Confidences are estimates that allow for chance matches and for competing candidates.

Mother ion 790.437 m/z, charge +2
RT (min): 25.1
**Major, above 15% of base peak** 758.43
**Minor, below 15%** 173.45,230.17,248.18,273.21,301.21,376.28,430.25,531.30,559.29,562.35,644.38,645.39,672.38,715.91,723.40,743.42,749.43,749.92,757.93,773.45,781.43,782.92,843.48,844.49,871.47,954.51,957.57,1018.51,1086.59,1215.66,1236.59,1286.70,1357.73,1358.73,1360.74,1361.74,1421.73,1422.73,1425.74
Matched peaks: 376.28 (y1); 562.35 (y2); 301.21 (b1); 430.25 (b2); 559.29 (b3); 672.38 (b4); 743.42 (b5); 871.47 (b6); 1018.51 (b7); 645.39 (y3-CH4SO); 773.45 (y4-CH4SO); 844.49 (y5-CH4SO); 957.57 (y6-CH4SO); 1215.66 (y8-CH4SO); 954.51 (b7-CH4SO); 273.21 (a1); 531.30 (a3); 644.38 (a4); 843.48 (a6); 758.43 (precursor-CH4SO²⁺); 781.43 (precursor-H2O²⁺); 230.17 (tag ion)
Proposed peptide: [+229.1629]-AEELAQM[+15.9949]WK[+229.1629] (0.90)
Elemental formula: C65[13C]8H116N14[15N]2O20S
Share of listed intensity explained: 73%

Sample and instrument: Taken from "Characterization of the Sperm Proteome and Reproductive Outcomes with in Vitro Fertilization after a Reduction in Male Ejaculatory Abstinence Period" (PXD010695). The sample originates from Homo sapiens. Digest: trypsin. Note that the data were acquired on Orbitrap Fusion with HCD fragmentation.